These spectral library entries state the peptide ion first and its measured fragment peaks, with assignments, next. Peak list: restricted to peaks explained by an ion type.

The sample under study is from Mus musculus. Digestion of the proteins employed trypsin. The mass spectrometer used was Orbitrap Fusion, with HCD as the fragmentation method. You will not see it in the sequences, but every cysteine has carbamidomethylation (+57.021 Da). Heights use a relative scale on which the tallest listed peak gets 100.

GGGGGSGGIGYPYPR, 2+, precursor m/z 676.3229
115.050 4 b2
172.072 6 b3
175.119 5 y1
201.099 5 a4
229.093 7 b4
255.145 11 y2-NH3
259.103 3 internal GGGS
272.172 19 y2
286.116 5 b5
355.136 13 b6-H2O
373.146 4 b6
412.157 7 b7-H2O
435.236 4 y3
469.177 11 b8-H2O
515.258 6 y4-NH3
532.288 71 y4
582.264 7 b9-H2O
695.352 16 y5
752.373 100 y6
802.344 4 b11-H2O
865.457 20 y7
922.479 34 y8
979.501 66 y9
1066.532 30 y10
1123.552 18 y11
1180.573 5 y12
Chance of being right: 99%